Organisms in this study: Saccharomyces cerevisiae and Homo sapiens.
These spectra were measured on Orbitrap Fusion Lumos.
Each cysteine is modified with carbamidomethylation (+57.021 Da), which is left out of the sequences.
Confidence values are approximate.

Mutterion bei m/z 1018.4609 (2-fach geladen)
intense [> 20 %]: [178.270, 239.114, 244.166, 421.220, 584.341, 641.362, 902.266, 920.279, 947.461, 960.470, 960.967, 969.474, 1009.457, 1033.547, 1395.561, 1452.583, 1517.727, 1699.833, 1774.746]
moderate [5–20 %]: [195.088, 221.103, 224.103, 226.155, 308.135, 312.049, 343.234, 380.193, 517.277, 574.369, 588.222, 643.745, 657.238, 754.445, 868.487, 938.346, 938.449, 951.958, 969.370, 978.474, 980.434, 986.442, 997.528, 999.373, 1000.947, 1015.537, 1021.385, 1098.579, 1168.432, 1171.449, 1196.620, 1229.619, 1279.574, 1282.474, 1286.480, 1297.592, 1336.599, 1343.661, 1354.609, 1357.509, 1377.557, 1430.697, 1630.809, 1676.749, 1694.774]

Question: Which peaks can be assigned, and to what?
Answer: 221.103 b2-H2O; 226.155 y2-H2O; 239.114 b2; 244.166 y2; 308.135 b3-H3PO4; 343.234 y3; 421.220 b4-H3PO4; 584.341 y6; 588.222 b5-H2O; 641.362 y7; 754.445 y8; 868.487 y9; 938.346 b8; 969.474 precursor-H3PO4²⁺; 997.528 y10; 1009.457 precursor-H2O²⁺; 1021.385 b9-H2O; 1098.579 y11; 1168.432 b10; 1229.619 y12; 1282.474 b11; 1297.592 b12-H3PO4; 1343.661 y13; 1354.609 b13-H3PO4; 1377.557 b12-H2O; 1395.561 b12; 1430.697 y14; 1452.583 b13; 1517.727 y15; 1630.809 y16; 1694.774 b17-H3PO4; 1699.833 y17-H3PO4; 1774.746 b17-H2O

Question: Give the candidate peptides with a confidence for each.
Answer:
- HTS[+79.9663]ISSNMTENIGPGSVPK 98%